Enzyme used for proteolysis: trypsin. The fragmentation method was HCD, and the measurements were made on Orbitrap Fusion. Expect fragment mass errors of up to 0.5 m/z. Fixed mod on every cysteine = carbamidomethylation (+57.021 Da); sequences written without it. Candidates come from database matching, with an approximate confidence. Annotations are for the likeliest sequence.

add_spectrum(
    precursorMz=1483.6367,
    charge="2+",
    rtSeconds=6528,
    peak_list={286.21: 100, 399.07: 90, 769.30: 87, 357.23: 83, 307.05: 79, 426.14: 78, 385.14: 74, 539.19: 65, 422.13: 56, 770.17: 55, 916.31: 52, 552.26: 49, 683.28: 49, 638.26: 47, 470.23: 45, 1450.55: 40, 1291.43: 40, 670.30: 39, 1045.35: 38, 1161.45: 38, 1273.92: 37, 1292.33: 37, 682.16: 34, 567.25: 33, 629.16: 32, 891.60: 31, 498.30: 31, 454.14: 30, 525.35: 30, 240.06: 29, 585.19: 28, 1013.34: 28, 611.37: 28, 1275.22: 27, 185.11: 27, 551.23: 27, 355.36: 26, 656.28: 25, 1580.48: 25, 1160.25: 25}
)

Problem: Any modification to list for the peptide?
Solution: The answer is no.

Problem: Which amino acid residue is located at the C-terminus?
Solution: That is lysine (K).

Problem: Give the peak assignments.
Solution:
- 307.05: y2 +CK
- 422.13: y3 +D
- 551.23: y4 +E
- 682.16: y5 +M
- 769.30: y6 +S
- 916.31: y7 +F
- 1045.35: y8 +E
- 1160.25: y9 +D
- 1291.43: y10 +M
- 286.21: b3 +VAD
- 385.14: b4 +V
- 498.30: b5 +L
- 585.19: b6 +S
- 656.28: b7 +A
- 1013.34: b10 +LED
- 567.25: b6-18
- 638.26: b7-18
- 470.23: a5
- 770.17: y6 13C
- 1292.33: y10 13C

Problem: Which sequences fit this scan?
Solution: VADVLSALEDFDIESAMDEFSMEDCK, near certain

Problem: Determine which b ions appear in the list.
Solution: b3, b4, b5, b6, b7 and b10.

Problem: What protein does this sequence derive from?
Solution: DUF1877 domain-containing protein (HMPREF0389_01157, D6GSS0), residues 95 to 120.

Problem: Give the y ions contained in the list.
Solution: y2, y3, y4, y5, y6, y7, y8, y9 and y10.